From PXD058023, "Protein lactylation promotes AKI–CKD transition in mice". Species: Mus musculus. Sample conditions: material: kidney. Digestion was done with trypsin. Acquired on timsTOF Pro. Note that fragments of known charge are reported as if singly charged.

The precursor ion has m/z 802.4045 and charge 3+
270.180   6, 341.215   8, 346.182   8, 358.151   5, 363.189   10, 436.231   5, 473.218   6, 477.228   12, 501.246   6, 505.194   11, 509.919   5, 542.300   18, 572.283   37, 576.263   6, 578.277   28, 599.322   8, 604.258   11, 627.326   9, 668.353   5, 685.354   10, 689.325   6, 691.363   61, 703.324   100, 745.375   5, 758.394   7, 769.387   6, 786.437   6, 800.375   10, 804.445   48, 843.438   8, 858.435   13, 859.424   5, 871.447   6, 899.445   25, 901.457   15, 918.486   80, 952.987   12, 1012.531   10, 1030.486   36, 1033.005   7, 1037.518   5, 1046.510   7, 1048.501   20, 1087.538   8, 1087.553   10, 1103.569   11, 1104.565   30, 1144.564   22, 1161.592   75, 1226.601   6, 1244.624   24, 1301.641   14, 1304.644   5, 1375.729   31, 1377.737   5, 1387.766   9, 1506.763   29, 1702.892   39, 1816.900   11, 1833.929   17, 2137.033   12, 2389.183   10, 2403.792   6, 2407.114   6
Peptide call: VVAAC[Carbamidomethyl]AMPVMK[hydroxyisobutyryl]GWNILTNSEK
Probability: 0.90
Modifications: carbamidomethylation on C5 and hydroxyisobutyrylation on K11
Intensity explained: 80%
Bonds covered: 17 of 20
Taxon: Mus musculus
Observed mass: 2404.192 Da
Residues whose order the peaks leave open: V2-A3, S19-K21
Peak assignments:
| m/z | ion |
|---|---|
| 703.324 | b7 |
| 918.486 | y8 |
| 1161.592 | y10 |
| 691.363 | y6 |
| 804.445 | y7 |
| 1702.892 | y14 |
| 572.283 | b6 |
| 1030.486 | b10 |
| 1375.729 | y11 |
| 1104.565 | y9 |
| 1506.763 | y12 |
| 578.277 | y5 |
| 899.445 | b9 |
| 1244.624 | b11 |
| 1144.564 | y10-NH3 |
| 542.300 | internal PVMK[hydroxyisobutyryl] |
| 1833.929 | y15 |
| 901.457 | y8-NH3 |
| 1301.641 | b12 |
| 952.987 | y16++ |
| 477.228 | y4 |
| 1816.900 | y15-NH3 |
| 363.189 | y3 |
| 800.375 | b8 |
| 346.182 | y6++ |
| 599.322 | internal PVMK[hydroxyisobutyryl]G |
| 843.438 | y14-NH3++ |
| 341.215 | b4 |
| 1087.538 | y9-NH3 |
| 1033.005 | y17++ |
| 871.447 | a9 |
| 501.246 | b5 |
| 270.180 | b3 |
| 769.387 | y20+++ |
| 1226.601 | b11-H2O |
| 786.437 | y7-H2O |
| 745.375 | y12-NH3++ |
| 358.151 | internal GWN |